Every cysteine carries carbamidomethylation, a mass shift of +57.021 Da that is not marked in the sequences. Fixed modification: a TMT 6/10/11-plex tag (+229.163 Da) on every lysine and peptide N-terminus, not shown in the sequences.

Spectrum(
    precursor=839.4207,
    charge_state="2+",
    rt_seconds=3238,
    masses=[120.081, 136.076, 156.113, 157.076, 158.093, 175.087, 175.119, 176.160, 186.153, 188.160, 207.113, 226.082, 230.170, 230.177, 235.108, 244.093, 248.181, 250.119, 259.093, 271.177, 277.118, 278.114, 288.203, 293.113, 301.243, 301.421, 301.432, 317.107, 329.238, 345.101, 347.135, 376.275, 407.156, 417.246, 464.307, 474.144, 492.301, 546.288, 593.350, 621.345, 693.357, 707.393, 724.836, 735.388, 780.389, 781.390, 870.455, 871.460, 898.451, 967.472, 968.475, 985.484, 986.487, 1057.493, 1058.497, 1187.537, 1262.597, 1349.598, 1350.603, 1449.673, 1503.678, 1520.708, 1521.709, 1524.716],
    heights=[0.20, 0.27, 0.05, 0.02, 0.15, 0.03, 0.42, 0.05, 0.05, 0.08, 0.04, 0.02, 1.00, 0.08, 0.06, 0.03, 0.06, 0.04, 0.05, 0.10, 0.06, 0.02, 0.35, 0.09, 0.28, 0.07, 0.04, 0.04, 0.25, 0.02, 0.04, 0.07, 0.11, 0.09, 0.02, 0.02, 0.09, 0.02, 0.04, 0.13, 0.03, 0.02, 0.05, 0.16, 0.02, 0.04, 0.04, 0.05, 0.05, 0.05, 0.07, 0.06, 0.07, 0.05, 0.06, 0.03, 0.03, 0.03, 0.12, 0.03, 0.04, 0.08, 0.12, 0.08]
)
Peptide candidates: {"VYENYSFEELR": "99%"}
Modifications: only the fixed ones; Elemental formula: C74[13C]4H113N16[15N]O24; Calculated mass: 1676.8249 Da; Share of listed intensity explained: 74%; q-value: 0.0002
Fragment assignments:
mz,ion
230.170,tag ion
175.119,y1
288.203,y2
301.243,a1
136.076,imm. Y
329.238,b1
120.081,imm. F
735.388,b4
158.093,y1-NH3
621.345,b3
407.156,int(YEN)
271.177,y2-NH3
417.246,y3
492.301,b2
293.113,int(YE)
985.484,b6
1058.497,y8 isotope
235.108,int(SF)
277.118,int(FE)
967.472,b6-H2O
259.093,int(EE)
1057.493,y8
898.451,b5
207.113,int(SF-CO)
870.455,a5
593.350,a3
250.119,int(NY-CO)
693.357,y5
1349.598,y10
244.093,int(EN)
464.307,a2
780.389,y6
546.288,y4
278.114,int(NY)
226.082,int(EN-H2O)
707.393,a4

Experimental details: organism=Mus musculus. The sample: run type: fraction series; material: hippocampus; time: 12 months of age; extract: RIPA-insoluble fraction (8 M urea, 2% SDS); tmt mix: wild type and N40K transgenic; fraction: 36. The digesting enzyme was trypsin. How were the spectra acquired? On Q Exactive HF, using HCD.